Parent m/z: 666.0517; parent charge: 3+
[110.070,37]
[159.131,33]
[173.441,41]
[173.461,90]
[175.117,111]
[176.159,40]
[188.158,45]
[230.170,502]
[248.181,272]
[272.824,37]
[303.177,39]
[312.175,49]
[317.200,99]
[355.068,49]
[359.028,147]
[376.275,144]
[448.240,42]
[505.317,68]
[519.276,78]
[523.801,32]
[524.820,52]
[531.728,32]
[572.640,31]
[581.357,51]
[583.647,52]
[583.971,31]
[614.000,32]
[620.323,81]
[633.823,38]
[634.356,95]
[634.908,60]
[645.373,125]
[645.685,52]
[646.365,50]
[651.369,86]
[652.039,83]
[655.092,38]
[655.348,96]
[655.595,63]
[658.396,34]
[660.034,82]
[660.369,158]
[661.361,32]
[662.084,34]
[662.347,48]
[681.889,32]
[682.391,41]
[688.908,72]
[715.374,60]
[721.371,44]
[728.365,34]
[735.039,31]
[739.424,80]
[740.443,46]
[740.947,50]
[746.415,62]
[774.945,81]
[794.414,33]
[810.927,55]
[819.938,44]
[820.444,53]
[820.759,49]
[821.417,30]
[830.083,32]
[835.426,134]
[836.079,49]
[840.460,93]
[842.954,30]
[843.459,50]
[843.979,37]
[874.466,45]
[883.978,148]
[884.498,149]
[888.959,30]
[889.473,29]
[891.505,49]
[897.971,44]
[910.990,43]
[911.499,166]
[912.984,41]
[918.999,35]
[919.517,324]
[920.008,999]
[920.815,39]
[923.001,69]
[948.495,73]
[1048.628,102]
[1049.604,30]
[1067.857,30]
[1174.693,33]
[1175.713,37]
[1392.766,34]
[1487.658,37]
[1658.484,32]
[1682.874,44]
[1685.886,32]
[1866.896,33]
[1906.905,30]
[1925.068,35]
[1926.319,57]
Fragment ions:
376.28,y1
505.32,y2
634.36,y3
1048.63,y5
524.82,y5^2
581.36,y6^2
688.91,y8^2
739.42,y9^2
774.95,y10^2
840.46,y11^2
317.20,b1
448.24,b2
519.28,b3
620.32,b4
721.37,b5
835.43,b6
948.50,b7
681.89,b9^2
746.42,b10^2
810.93,b11^2
660.03,precursor-H2O^3
660.37,precursor-NH3^3
230.17,intact tag
682.39,b9^2+i
Possible sequences:
1. [+229.1629]-SMATTNIGK[+229.1629]EEK[+229.1629] | 99%
PTMs: a TMT 6/10/11-plex tag on the N-terminus, a TMT 6/10/11-plex tag on K9 and a TMT 6/10/11-plex tag on K12; Elemental formula: C77[13C]12H153N18[15N]3O27S; Cleavages seen: 10 of 11; Precursor neutral mass: 1995.133 Da; Residues the ladder does not order: G8-K9

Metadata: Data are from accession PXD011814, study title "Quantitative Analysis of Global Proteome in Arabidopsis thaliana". The sample was sourced from Arabidopsis thaliana. Liquid nitrogen grinding, urea lysis, TCA precipitation, trypsin digestion, TMT 6-plex labelling, high pH RP-HPLC into 18 fractions, nanoLC-MS/MS on Q Exactive with EASY-nLC 1000. Protein digestion was performed with trypsin. The mass spectrometer used was Q Exactive, with HCD as the fragmentation method.